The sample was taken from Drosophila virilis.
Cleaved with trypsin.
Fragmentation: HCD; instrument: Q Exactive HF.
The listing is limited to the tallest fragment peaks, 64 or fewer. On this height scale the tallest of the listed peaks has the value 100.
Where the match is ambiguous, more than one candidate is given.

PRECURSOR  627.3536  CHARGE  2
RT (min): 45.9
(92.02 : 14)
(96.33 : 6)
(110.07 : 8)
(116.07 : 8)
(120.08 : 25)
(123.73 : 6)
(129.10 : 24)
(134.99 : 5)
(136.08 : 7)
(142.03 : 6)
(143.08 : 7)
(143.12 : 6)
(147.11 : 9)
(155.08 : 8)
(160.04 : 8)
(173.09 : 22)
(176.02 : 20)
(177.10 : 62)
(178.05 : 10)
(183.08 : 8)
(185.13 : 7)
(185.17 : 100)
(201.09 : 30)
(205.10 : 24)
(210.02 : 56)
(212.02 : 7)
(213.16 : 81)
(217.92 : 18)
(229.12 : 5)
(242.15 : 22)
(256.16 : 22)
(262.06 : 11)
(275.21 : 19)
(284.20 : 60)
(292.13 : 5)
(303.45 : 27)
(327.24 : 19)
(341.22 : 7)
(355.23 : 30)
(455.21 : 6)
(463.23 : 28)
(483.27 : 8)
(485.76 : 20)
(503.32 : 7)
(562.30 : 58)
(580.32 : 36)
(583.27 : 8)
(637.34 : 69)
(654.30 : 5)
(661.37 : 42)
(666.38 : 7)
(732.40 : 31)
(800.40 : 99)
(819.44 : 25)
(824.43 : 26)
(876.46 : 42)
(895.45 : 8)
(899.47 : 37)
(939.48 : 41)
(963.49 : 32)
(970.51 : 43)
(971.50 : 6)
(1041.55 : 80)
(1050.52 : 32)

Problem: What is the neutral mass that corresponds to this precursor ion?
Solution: Subtract 1.00728 from the m/z and multiply the result by 2: 1252.693 Da.

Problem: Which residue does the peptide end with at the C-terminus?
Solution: Lysine (K)

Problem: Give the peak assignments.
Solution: a2 (185.17), y7 (800.40), b2 (213.16), y10 (1041.55), y6 (637.34), b3 (284.20), y9 (970.51), y8 (899.47), y5 (580.32), b4 (355.23), y1-H2O (129.10), internal LAA (256.16), internal AAV (242.15), y9^2 (485.76), a4 (327.24), y1 (147.11), internal GP (155.08), y4 (483.27), immonium H (110.07), internal AA (143.08), internal LA (185.13), immonium Y (136.08), internal YGPH (455.21)

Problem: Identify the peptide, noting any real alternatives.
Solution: VLAAVYGPHQAK (0.99)